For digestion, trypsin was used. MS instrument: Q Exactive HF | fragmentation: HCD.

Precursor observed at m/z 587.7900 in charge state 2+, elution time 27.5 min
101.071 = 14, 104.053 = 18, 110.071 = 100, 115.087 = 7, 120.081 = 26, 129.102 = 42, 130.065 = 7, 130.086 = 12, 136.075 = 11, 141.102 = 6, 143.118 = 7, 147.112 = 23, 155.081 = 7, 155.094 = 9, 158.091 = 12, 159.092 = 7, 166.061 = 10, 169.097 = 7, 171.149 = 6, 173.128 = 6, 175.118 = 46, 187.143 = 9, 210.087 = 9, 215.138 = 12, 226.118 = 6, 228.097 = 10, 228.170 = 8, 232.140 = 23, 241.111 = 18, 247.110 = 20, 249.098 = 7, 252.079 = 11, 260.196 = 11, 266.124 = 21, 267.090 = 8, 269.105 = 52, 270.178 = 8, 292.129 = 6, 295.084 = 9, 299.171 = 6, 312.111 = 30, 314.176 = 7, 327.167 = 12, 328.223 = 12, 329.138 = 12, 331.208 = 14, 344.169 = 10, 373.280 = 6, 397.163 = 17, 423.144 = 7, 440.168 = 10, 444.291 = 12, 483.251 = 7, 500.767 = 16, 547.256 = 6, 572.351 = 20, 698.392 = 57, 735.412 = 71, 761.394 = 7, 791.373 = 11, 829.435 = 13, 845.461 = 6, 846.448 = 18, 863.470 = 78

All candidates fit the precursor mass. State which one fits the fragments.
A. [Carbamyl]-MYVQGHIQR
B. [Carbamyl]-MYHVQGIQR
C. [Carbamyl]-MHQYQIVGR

Candidate C, [Carbamyl]-MHQYQIVGR. Match counts for b and y ions: 2 for A, 2 for B and 10 for C.

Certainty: 0.90
Peak labels: imm Q at 101.071, imm M at 104.053, imm H at 110.071, imm Y at 136.075, y1-NH3 at 158.091, y1 at 175.118, y2 at 232.140, internal-HQ at 266.124, internal-IVG at 270.178, internal-QY at 292.129, b2 at 312.111, y3 at 331.208, b3-NH3 at 423.144, b3 at 440.168, y4 at 444.291, y8^2+ at 500.767, y5 at 572.351, y6 at 735.412, y7-NH3 at 846.448, y7 at 863.470